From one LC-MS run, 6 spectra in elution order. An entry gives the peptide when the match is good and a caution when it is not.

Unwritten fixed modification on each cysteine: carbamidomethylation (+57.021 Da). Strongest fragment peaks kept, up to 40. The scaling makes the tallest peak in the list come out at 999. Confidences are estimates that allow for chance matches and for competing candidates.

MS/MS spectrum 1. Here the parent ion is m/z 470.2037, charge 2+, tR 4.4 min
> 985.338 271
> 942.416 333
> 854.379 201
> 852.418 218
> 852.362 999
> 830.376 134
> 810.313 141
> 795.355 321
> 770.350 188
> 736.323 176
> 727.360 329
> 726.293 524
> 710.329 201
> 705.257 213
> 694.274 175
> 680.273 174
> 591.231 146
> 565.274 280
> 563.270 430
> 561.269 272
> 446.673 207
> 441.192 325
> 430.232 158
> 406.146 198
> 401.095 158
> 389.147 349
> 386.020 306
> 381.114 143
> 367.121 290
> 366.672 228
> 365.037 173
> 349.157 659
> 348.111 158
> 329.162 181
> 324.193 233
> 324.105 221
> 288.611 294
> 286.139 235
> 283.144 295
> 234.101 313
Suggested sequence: SGS(-18.01)YDVSDK
Estimated confidence: 0.50
Close rivals: SGSYDVS(-18.01)DK [0.15]; SGSYDVSD(-18.01)K [0.15]; none of these [0.20]
Protein match: Chemotaxis protein MotB (SAMN05444388_11065, A0A1M5SNU0)
Residues: 153-161
Matched peaks under the best match:
> 985.338 271 <n/a>
> 942.416 333 <n/a>
> 854.379 201 <n/a>
> 852.418 218 <n/a>
> 852.362 999 <y8+>
> 830.376 134 <n/a>
> 810.313 141 <n/a>
> 795.355 321 <y7+>
> 770.350 188 <n/a>
> 736.323 176 <n/a>
> 727.360 329 <n/a>
> 726.293 524 <n/a>
> 710.329 201 <n/a>
> 705.257 213 <n/a>
> 694.274 175 <n/a>
> 680.273 174 <n/a>
> 591.231 146 <b6+>
> 565.274 280 <n/a>
> 563.270 430 <y5+>
> 561.269 272 <n/a>
> 446.673 207 <n/a>
> 441.192 325 <n/a>
> 430.232 158 <y4-H2O+>
> 406.146 198 <n/a>
> 401.095 158 <n/a>
> 389.147 349 <n/a>
> 386.020 306 <n/a>
> 381.114 143 <n/a>
> 367.121 290 <n/a>
> 366.672 228 <n/a>
> 365.037 173 <n/a>
> 349.157 659 <n/a>
> 348.111 158 <n/a>
> 329.162 181 <n/a>
> 324.193 233 <n/a>
> 324.105 221 <n/a>
> 288.611 294 <n/a>
> 286.139 235 <n/a>
> 283.144 295 <n/a>
> 234.101 313 <n/a>

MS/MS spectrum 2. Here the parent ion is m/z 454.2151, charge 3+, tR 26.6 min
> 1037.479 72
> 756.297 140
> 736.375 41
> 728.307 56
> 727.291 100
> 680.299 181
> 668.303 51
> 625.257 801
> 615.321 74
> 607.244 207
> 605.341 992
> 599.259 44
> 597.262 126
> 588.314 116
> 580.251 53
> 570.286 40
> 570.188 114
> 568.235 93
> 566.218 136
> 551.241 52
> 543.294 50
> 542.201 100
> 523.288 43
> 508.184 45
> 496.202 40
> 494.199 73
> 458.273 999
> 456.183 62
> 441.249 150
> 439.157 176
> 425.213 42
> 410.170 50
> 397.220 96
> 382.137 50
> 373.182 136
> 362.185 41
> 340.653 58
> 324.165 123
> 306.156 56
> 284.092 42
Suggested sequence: SVHEDGMFLT(-18.01)SR
Estimated confidence: 0.20
Close rivals: SVHEDGMFLTS(-18.01)R [0.15]; none of these [0.65]
Matched peaks under the best match:
> 1037.479 72 <y9+>
> 756.297 140 <b7+>
> 736.375 41 <y6+>
> 728.307 56 <a7+>
> 727.291 100 <n/a>
> 680.299 181 <n/a>
> 668.303 51 <n/a>
> 625.257 801 <b6+>
> 615.321 74 <n/a>
> 607.244 207 <b6-H2O+>
> 605.341 992 <y5+>
> 599.259 44 <n/a>
> 597.262 126 <a6+>
> 588.314 116 <y5-NH3+>
> 580.251 53 <n/a>
> 570.286 40 <n/a>
> 570.188 114 <n/a>
> 568.235 93 <b5+>
> 566.218 136 <n/a>
> 551.241 52 <n/a>
> 543.294 50 <n/a>
> 542.201 100 <n/a>
> 523.288 43 <n/a>
> 508.184 45 <n/a>
> 496.202 40 <n/a>
> 494.199 73 <n/a>
> 458.273 999 <y4+>
> 456.183 62 <n/a>
> 441.249 150 <y4-NH3+>
> 439.157 176 <internal HEDG>
> 425.213 42 <n/a>
> 410.170 50 <n/a>
> 397.220 96 <n/a>
> 382.137 50 <internal HED>
> 373.182 136 <n/a>
> 362.185 41 <n/a>
> 340.653 58 <n/a>
> 324.165 123 <b3+>
> 306.156 56 <b3-H2O+>
> 284.092 42 <n/a>

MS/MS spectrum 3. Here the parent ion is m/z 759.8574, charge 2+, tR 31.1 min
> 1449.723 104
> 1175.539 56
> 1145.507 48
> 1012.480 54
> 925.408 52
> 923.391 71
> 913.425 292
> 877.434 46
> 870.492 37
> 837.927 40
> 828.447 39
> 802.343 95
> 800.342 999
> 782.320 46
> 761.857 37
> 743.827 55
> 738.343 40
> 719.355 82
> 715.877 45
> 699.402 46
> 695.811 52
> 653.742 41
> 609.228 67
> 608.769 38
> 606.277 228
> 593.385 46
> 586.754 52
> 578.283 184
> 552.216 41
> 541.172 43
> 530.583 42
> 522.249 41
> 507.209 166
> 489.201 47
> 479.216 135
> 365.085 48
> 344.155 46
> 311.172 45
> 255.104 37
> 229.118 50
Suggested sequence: EVDYVIPAN(-17.03)DDASK
Estimated confidence: 0.35
Close rivals: none of these [0.65]
Matched peaks:
> 1449.723 104 <n/a>
> 1175.539 56 <n/a>
> 1145.507 48 <n/a>
> 1012.480 54 <n/a>
> 925.408 52 <n/a>
> 923.391 71 <n/a>
> 913.425 292 <y9+>
> 877.434 46 <n/a>
> 870.492 37 <n/a>
> 837.927 40 <n/a>
> 828.447 39 <n/a>
> 802.343 95 <n/a>
> 800.342 999 <y8+>
> 782.320 46 <n/a>
> 761.857 37 <n/a>
> 743.827 55 <n/a>
> 738.343 40 <n/a>
> 719.355 82 <b6+>
> 715.877 45 <n/a>
> 699.402 46 <n/a>
> 695.811 52 <n/a>
> 653.742 41 <n/a>
> 609.228 67 <n/a>
> 608.769 38 <n/a>
> 606.277 228 <b5+>
> 593.385 46 <n/a>
> 586.754 52 <n/a>
> 578.283 184 <a5+>
> 552.216 41 <n/a>
> 541.172 43 <n/a>
> 530.583 42 <n/a>
> 522.249 41 <n/a>
> 507.209 166 <b4+>
> 489.201 47 <b4-H2O+>
> 479.216 135 <a4+>
> 365.085 48 <n/a>
> 344.155 46 <n/a>
> 311.172 45 <n/a>
> 255.104 37 <n/a>
> 229.118 50 <b2+>

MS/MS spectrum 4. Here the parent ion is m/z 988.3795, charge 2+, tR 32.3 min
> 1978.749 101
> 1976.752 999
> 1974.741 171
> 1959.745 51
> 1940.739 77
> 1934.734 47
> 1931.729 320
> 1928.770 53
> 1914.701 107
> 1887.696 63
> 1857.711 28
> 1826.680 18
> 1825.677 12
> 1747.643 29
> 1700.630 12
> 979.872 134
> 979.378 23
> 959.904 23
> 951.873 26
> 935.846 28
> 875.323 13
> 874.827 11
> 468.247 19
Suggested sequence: IDAGEASTFESTDMTGYK and an iron(III) ion in place of three protons (+52.911 Da), position not fixed by the fragments
Estimated confidence: 0.40
Close rivals: none of these [0.60]
Matched peaks:
> 1978.749 101 <n/a>
> 1976.752 999 <n/a>
> 1974.741 171 <n/a>
> 1959.745 51 <n/a>
> 1940.739 77 <n/a>
> 1934.734 47 <n/a>
> 1931.729 320 <n/a>
> 1928.770 53 <n/a>
> 1914.701 107 <n/a>
> 1887.696 63 <n/a>
> 1857.711 28 <n/a>
> 1826.680 18 <n/a>
> 1825.677 12 <n/a>
> 1747.643 29 <y16+>
> 1700.630 12 <n/a>
> 979.872 134 <precursor-NH3++>
> 979.378 23 <precursor-H2O++>
> 959.904 23 <n/a>
> 951.873 26 <n/a>
> 935.846 28 <n/a>
> 875.323 13 <n/a>
> 874.827 11 <n/a>
> 468.247 19 <y4+>

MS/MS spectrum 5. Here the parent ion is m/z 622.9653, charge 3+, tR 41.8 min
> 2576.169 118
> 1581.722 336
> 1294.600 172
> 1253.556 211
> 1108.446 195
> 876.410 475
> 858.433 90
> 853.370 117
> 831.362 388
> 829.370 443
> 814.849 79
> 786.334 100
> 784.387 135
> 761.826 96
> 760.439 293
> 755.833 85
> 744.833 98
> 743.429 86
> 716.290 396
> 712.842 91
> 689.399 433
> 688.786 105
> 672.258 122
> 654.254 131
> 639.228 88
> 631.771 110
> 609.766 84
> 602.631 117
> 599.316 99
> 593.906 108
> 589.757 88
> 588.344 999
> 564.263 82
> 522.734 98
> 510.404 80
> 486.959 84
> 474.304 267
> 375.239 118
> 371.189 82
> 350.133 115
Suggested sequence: AGITGEYIYDATNVSLR + an aluminium ion in place of three protons (+23.958 Da) (site open)
Estimated confidence: 0.40
Close rivals: none of these [0.60]
Matched peaks:
> 2576.169 118 <n/a>
> 1581.722 336 <n/a>
> 1294.600 172 <n/a>
> 1253.556 211 <n/a>
> 1108.446 195 <n/a>
> 876.410 475 <n/a>
> 858.433 90 <y8-NH3+>
> 853.370 117 <n/a>
> 831.362 388 <n/a>
> 829.370 443 <b8+>
> 814.849 79 <n/a>
> 786.334 100 <n/a>
> 784.387 135 <n/a>
> 761.826 96 <n/a>
> 760.439 293 <y7+>
> 755.833 85 <n/a>
> 744.833 98 <n/a>
> 743.429 86 <n/a>
> 716.290 396 <b7+>
> 712.842 91 <n/a>
> 689.399 433 <y6+>
> 688.786 105 <n/a>
> 672.258 122 <n/a>
> 654.254 131 <n/a>
> 639.228 88 <n/a>
> 631.771 110 <n/a>
> 609.766 84 <n/a>
> 602.631 117 <n/a>
> 599.316 99 <n/a>
> 593.906 108 <n/a>
> 589.757 88 <n/a>
> 588.344 999 <y5+>
> 564.263 82 <n/a>
> 522.734 98 <n/a>
> 510.404 80 <n/a>
> 486.959 84 <n/a>
> 474.304 267 <y4+>
> 375.239 118 <y3+>
> 371.189 82 <n/a>
> 350.133 115 <n/a>

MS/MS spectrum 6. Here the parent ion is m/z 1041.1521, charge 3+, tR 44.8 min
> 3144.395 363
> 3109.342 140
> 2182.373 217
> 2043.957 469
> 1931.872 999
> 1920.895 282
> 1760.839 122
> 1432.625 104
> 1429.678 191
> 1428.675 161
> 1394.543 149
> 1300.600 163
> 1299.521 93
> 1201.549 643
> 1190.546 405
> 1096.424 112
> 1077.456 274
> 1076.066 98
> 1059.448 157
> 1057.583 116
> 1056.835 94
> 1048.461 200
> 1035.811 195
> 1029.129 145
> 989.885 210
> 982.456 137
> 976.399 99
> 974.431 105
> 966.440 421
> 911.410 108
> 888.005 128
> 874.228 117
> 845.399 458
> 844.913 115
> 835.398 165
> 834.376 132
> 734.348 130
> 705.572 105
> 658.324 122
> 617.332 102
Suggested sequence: YFESSSTQFINGAPYQ(+0.98)VGYFTNDSQAAK
Estimated confidence: 0.55
Close rivals: YFESSSTQFIN(+0.98)GAPYQVGYFTNDSQAAK [0.15]; YFESSSTQFINGAPYQVGYFTNDSQAAK selected as M+1 [0.15]; none of these [0.15]
Protein match: Iron complex outermembrane recepter protein (SAMN05444388_101451, A0A1M5GK54)
Residues: 622-649
Matched peaks under the best match:
> 3144.395 363 <n/a>
> 3109.342 140 <n/a>
> 2182.373 217 <n/a>
> 2043.957 469 <n/a>
> 1931.872 999 <y18+>
> 1920.895 282 <b17+>
> 1760.839 122 <y16+>
> 1432.625 104 <b13+>
> 1429.678 191 <y13+>
> 1428.675 161 <n/a>
> 1394.543 149 <n/a>
> 1300.600 163 <y12+>
> 1299.521 93 <n/a>
> 1201.549 643 <y11+>
> 1190.546 405 <b10+>
> 1096.424 112 <n/a>
> 1077.456 274 <b9+>
> 1076.066 98 <n/a>
> 1059.448 157 <b9-H2O+>
> 1057.583 116 <n/a>
> 1056.835 94 <n/a>
> 1048.461 200 <n/a>
> 1035.811 195 <n/a>
> 1029.129 145 <n/a>
> 989.885 210 <n/a>
> 982.456 137 <n/a>
> 976.399 99 <n/a>
> 974.431 105 <n/a>
> 966.440 421 <y18++>
> 911.410 108 <n/a>
> 888.005 128 <n/a>
> 874.228 117 <n/a>
> 845.399 458 <y15++>
> 844.913 115 <n/a>
> 835.398 165 <n/a>
> 834.376 132 <n/a>
> 734.348 130 <n/a>
> 705.572 105 <n/a>
> 658.324 122 <n/a>
> 617.332 102 <n/a>

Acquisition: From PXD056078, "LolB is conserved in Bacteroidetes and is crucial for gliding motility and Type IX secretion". Sample species: Flavobacterium johnsoniae. Protease: trypsin. Spectrometer: timsTOF Pro.